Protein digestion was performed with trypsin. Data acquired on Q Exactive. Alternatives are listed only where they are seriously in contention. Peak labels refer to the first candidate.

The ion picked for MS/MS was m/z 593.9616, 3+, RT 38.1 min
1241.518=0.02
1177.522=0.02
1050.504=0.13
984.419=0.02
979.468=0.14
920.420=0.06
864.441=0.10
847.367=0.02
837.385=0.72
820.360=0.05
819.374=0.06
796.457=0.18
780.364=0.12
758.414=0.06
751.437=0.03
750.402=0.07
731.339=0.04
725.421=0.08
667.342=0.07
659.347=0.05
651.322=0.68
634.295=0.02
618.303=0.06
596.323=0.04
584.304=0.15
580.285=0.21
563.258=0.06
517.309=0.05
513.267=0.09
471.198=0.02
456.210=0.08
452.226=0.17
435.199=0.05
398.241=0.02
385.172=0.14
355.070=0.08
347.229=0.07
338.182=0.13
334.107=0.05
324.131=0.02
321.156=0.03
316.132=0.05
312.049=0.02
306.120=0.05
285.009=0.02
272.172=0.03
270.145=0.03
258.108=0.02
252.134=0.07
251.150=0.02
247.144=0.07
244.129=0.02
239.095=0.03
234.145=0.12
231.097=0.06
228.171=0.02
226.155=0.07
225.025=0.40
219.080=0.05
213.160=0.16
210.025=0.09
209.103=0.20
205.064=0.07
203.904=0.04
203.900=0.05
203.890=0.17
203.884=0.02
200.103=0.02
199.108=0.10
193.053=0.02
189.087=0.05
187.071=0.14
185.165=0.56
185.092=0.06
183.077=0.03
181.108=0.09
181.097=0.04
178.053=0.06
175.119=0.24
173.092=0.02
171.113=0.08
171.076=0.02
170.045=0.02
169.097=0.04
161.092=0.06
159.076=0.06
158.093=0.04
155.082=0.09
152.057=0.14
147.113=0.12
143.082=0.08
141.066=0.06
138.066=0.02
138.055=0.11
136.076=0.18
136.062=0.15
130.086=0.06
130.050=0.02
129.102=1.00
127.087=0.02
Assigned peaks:
136.076: imm(Y)
158.093: y1-NH3
175.119: y1
185.165: a2
213.160: b2
252.134: internal PTA-H2O
258.108: internal ADA
270.145: internal PTA
321.156: y2-NH3
334.107: internal DAM(ox)
338.182: y2
385.172: internal PTAD
398.241: internal KPTA
435.199: y3-NH3
452.226: y3
456.210: internal PTADA
563.258: y4-NH3
580.285: y4
634.295: y5-NH3
651.322: y5
725.421: b7
780.364: y6
796.457: b8
819.374: y7-H2O
820.360: y7-NH3
837.385: y7
920.420: y8-CH4SO
984.419: y8
1177.522: y11-CH4SO
1241.518: y11
Best hit: LVKPTADAM(ox)GEAQNYR (99%)
Chemical formula: C75H122N22O26S
Monoisotopic mass: 1778.8621 Da
Precursor mass error: +0.5 ppm
Backbone bonds with an ion: 11 of 15
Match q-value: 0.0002
Order not shown by the fragments: L1-V2, K3-T5, A6-D7